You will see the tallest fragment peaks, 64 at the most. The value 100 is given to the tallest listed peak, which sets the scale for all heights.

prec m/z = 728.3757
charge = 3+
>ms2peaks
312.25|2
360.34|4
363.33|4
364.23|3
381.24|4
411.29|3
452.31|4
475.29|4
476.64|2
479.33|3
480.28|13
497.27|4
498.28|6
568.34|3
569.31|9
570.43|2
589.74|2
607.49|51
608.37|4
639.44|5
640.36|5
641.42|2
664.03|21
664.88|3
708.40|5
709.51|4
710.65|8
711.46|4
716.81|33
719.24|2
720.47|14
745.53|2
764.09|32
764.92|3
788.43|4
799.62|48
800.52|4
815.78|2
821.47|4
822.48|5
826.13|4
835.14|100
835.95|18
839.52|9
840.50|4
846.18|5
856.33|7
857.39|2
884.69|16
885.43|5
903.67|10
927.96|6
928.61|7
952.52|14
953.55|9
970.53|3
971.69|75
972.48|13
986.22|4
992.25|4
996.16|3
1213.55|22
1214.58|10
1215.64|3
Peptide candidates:
- QISSVAASLIPFLEHDDANR: almost certain
Mods: none
Mass error: +1.6 ppm
Intensity explained: 68%
Backbone bonds with an ion: 12 of 19
Neutral mass: 2182.105 Da
Order not fixed by the main ion series: Q1-I2, P11-L13, E14-D16, A18-R20
Peaks accounted for: 360.34 [y3+ +ANR], 475.29 [y4+ +D], 856.33 [y7+ +EHD], 1213.55 [y10+ +PFL], 607.49 [y10++], 664.03 [y11++ +I], 720.47 [y12++ +L], 764.09 [y13++ +S], 799.62 [y14++ +A], 835.14 [y15++ +A], 884.69 [y16++ +V], 927.96 [y17++ +S], 971.69 [y18++ +S], 970.53 [b10+], 497.27 [b5-H2O+], 498.28 [b5-NH3+], 568.34 [b6-H2O+], 569.31 [b6-NH3+], 640.36 [b7-NH3+], 839.52 [b9-H2O+], 903.67 [b17-H2O++], 952.52 [b10-H2O+ or y8-NH3+], 570.43 [b6-NH3+ isotope], 641.42 [b7-NH3+ isotope]

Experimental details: The proteins were cleaved with trypsin. Expect fragment mass errors of up to 0.5 m/z.